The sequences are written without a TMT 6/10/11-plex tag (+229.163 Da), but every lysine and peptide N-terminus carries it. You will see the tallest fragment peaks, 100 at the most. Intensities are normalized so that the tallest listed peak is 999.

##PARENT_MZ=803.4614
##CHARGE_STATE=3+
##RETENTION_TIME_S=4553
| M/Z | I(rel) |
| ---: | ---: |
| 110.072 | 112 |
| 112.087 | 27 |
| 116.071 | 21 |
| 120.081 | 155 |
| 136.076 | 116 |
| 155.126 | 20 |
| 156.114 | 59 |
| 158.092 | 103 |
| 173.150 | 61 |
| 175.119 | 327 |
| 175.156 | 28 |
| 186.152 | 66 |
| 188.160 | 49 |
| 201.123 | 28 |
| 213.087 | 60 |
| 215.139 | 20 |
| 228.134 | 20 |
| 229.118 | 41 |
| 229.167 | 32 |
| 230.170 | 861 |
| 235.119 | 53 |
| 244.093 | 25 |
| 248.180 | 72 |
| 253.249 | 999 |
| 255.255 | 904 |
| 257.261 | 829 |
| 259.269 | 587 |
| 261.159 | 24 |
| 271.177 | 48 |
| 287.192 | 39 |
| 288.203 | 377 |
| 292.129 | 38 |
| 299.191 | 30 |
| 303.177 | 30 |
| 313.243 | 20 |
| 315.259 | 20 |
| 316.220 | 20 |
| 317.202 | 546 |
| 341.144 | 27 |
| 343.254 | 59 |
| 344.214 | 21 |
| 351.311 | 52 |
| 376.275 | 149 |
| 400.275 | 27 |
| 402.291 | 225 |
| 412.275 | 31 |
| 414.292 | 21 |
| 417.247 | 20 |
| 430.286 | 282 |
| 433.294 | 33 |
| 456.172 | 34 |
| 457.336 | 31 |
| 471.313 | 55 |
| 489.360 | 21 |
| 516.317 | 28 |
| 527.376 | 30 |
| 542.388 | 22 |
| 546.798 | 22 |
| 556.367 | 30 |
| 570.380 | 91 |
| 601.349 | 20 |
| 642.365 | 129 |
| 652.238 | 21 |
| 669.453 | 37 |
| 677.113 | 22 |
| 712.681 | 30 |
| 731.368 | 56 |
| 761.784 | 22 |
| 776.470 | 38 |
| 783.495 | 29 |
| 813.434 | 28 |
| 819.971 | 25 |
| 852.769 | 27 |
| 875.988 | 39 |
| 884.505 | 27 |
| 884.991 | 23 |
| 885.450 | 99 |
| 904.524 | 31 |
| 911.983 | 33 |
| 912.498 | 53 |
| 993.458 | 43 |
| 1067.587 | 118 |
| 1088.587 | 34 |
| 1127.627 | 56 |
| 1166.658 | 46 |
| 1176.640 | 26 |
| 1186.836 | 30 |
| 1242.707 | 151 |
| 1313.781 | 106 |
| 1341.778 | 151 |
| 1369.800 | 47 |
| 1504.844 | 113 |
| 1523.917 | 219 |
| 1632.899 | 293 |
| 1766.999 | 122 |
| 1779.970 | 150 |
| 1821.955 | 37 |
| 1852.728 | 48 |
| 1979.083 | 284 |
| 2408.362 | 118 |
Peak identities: {"y1 +R": 175.12, "y2 +I": 288.20, "y3 +E": 417.25, "y4 +V": 516.32, "y6 +FI": 776.47, "y7 +Q": 904.52, "y8 +Y": 1067.59, "y9 +V": 1166.66, "y10 +K": 1523.92, "y11 2+ +D": 819.97, "y12 +Q": 1767.00, "y14 +PD": 1979.08, "b1 +S": 317.20, "b2 +I": 430.29, "b4 +PD": 642.37, "b6 +QD": 885.45, "b7 +K": 1242.71, "b8 +V": 1341.78, "b9 +Y": 1504.84, "b10 +Q": 1632.90, "b11 +F": 1779.97, "y1-NH3": 158.09, "y2-NH3": 271.18, "b2-H2O": 412.28, "a2": 402.29, "a8": 1313.78, "precursor": 2408.36, "internal PDQ": 341.14, "internal PDQD": 456.17, "internal QDK": 601.35, "internal PDQDK": 813.43, "internal PDQDKV": 912.50, "immonium R-NH3": 112.09, "immonium F": 120.08, "immonium Y": 136.08, "tag ion": 230.17}
Leading candidate: SIPDQDKVYQFIVEIR
Match confidence: 0.99
Modifications: only the fixed ones
Chemical formula: C105[13C]8H180N24[15N]2O31
Calculated monoisotopic mass: 2407.3517 Da
Error: +4.4 ppm
Intensity explained: 49%
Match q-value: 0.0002
Precursor neutral mass: 2407.362 Da

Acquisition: Sample organism: Lathyrus oleraceus subsp. oleraceus. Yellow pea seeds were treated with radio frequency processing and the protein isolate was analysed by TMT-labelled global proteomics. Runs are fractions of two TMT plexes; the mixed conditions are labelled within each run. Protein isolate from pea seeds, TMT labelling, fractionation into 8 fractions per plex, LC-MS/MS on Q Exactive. Recorded for this sample: material: seed protein isolate. The proteins had been digested by trypsin. Instrument = Q Exactive.